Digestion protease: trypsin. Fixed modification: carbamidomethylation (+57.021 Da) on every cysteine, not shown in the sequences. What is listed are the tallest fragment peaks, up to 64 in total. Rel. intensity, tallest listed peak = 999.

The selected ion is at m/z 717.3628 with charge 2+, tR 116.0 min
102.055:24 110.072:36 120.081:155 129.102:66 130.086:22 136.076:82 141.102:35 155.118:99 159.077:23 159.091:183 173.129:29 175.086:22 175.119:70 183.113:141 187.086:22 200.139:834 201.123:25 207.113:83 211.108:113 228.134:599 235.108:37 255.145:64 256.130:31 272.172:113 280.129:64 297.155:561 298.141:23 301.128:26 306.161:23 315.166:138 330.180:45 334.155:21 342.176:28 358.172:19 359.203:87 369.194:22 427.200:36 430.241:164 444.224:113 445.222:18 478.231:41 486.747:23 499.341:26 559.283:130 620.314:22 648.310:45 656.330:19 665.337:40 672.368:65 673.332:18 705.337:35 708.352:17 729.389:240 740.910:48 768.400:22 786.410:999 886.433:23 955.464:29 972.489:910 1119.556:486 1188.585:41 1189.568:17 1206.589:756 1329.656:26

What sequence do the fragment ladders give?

Precursor m/z 717.3628 at 2+ works out to 1432.711 Da neutral mass.

y series, read from the C-terminus, starting from water plus a proton (19.018):
y1 175.119: +156.101 = R
y2 272.172: +97.053 = P
y3 359.203: +87.031 = S
y4 430.241: +71.038 = A
y5 559.283: +129.042 = E
y6 672.368: +113.085 = L/I
y7 729.389: +57.021 = G
y8 786.410: +57.021 = G
y9 972.489: +186.079 = W
y10 1119.556: +147.067 = F
y11 1206.589: +87.033 = S
MH+ exceeds the last y ion by 227.13, corresponding to a gap that fits A + R, or L/I + N, or Q + V (order open)

Beginning at a proton (1.007), read the b ions from the N-terminus:
b2 228.134: +227.127 = a gap that fits A + R, or L/I + N, or Q + V (order open)
b3 315.166: +87.032 = S
b5 648.310: +333.144 = a gap that fits F + W (order open)
b6 705.337: +57.027 = G

Result: [227.127 Da]SFWGGLEASPR, incomplete where a mass is shown. L stands for leucine or isoleucine, which have the same mass.

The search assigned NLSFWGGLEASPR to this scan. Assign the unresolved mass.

NL weighs 227.127, for the gap of 227.127.
Calculated mass 1432.710 Da; observed 1432.711 Da.

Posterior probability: 99%
Fragment assignments:
y(1)+: 175.119
y(2)+: 272.172
y(3)+: 359.203
y(4)+: 430.241
y(5)+: 559.283
y(6)+: 672.368
y(7)+: 729.389
y(8)+: 786.410
y(9)+: 972.489
y(9)++: 486.747
y(10)+: 1119.556
y(11)+: 1206.589
b(2)+: 228.134
b(3)+: 315.166
b(5)+: 648.310
b(6)+: 705.337
y(2)-NH3+: 255.145
y(3)-NH3+: 342.176
y(8)-H2O+: 768.400
y(9)-NH3+: 955.464
y(9)-NH3++: 478.231
y(11)-H2O+: 1188.585
y(11)-NH3+: 1189.568
b(2)-NH3+: 211.108
b(3)-H2O+: 297.155
b(3)-NH3+: 298.141
b(4)-H2O+: 444.224
a(2)+: 200.139
parent-H2O++: 708.352
int. AS: 159.077
int. LS-CO: 173.129
int. LS-H2O: 183.113
int. LS: 201.123
int. SF-CO: 207.113
int. SF: 235.108
int. ASP: 256.130
int. WGG: 301.128
int. FW-CO: 306.161
int. FW: 334.155
imm(E): 102.055
imm(F): 120.081
imm(W): 159.091